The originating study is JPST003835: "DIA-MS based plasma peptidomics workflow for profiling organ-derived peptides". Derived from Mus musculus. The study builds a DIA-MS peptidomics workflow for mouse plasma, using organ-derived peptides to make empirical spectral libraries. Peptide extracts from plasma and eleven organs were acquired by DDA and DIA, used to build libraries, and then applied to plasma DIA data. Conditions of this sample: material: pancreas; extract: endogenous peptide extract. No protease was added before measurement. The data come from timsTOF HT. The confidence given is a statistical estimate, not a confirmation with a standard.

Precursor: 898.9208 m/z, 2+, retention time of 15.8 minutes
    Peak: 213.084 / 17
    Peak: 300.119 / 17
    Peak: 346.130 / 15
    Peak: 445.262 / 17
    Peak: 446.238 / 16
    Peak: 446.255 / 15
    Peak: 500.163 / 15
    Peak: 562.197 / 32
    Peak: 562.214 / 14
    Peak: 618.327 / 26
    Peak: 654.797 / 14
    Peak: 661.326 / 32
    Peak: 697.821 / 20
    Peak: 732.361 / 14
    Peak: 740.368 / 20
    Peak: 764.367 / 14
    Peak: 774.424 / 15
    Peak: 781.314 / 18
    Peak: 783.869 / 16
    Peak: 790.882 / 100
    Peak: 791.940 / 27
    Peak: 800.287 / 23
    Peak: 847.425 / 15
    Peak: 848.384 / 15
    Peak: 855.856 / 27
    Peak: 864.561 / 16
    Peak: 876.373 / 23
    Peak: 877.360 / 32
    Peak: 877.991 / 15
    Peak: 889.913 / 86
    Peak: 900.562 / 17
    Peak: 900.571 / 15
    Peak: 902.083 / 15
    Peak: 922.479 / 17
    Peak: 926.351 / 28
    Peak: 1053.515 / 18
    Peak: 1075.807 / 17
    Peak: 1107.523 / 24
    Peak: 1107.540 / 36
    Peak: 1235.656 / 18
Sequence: TDTEDKGEFLSEGGGVR (prob. 0.99)
Chemical formula: C74H117N21O31
Share of listed intensity explained: 45%
Backbone bonds with an ion: 8 of 16
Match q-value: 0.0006
Protein: Fibrinogen alpha chain (Fga, E9PV24)
Organism: Mus musculus
Neutral mass: 1795.827 Da
Assignments:
    Peak: 213.084 / 17 <?>
    Peak: 300.119 / 17 <b3-18>
    Peak: 346.130 / 15 <?>
    Peak: 445.262 / 17 <?>
    Peak: 446.238 / 16 <?>
    Peak: 446.255 / 15 <?>
    Peak: 500.163 / 15 <?>
    Peak: 562.197 / 32 <b5>
    Peak: 562.214 / 14 <?>
    Peak: 618.327 / 26 <y12^2>
    Peak: 654.797 / 14 <?>
    Peak: 661.326 / 32 <y7>
    Peak: 697.821 / 20 <?>
    Peak: 732.361 / 14 <?>
    Peak: 740.368 / 20 <y14^2>
    Peak: 764.367 / 14 <?>
    Peak: 774.424 / 15 <y8>
    Peak: 781.314 / 18 <?>
    Peak: 783.869 / 16 <?>
    Peak: 790.882 / 100 <y15^2>
    Peak: 791.940 / 27 <?>
    Peak: 800.287 / 23 <?>
    Peak: 847.425 / 15 <?>
    Peak: 848.384 / 15 <y16^2>
    Peak: 855.856 / 27 <?>
    Peak: 864.561 / 16 <?>
    Peak: 876.373 / 23 <b8>
    Peak: 877.360 / 32 <?>
    Peak: 877.991 / 15 <?>
    Peak: 889.913 / 86 <precursor-18^2>
    Peak: 900.562 / 17 <?>
    Peak: 900.571 / 15 <?>
    Peak: 902.083 / 15 <?>
    Peak: 922.479 / 17 <?>
    Peak: 926.351 / 28 <?>
    Peak: 1053.515 / 18 <?>
    Peak: 1075.807 / 17 <?>
    Peak: 1107.523 / 24 <?>
    Peak: 1107.540 / 36 <y11>
    Peak: 1235.656 / 18 <y12>